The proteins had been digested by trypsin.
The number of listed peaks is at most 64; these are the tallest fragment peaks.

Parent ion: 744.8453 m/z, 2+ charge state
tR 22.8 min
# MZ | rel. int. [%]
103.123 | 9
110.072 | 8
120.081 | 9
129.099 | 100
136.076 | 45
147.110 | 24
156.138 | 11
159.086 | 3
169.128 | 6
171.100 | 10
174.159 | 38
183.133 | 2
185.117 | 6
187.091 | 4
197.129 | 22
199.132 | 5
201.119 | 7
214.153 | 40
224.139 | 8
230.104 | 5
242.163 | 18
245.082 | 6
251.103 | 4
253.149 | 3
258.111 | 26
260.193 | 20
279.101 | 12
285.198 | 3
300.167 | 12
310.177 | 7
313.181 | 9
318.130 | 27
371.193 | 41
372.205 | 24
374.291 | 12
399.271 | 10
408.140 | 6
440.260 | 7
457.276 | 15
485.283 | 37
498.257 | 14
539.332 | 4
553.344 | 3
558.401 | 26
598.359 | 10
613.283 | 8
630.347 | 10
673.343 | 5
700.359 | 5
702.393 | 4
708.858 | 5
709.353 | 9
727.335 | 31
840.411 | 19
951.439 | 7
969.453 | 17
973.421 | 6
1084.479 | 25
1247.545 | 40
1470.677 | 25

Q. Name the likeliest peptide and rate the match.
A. QIYDELNDTSYK - 99%

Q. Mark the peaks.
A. 310.177 y2+; 498.257 y4+; 613.283 y5+; 840.411 y7+; 969.453 y8+; 1084.479 y9+; 1247.545 y10+; 951.439 y8-H2O+; 224.139 b2-H2O+; 973.421 b8-H2O+; 214.153 a2+; 408.140 internal YDE; 136.076 imm. Y

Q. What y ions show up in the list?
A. y2, y4, y5, y7, y8, y9 and y10.

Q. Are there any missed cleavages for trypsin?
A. There are none.

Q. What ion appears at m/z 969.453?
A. What appears at m/z 969.453 is y8+, namely the last 8 residues (ELNDTSYK), charge 1+.

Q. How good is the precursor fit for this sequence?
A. The theoretical m/z is 744.8463, which gives an error of -1.3 ppm.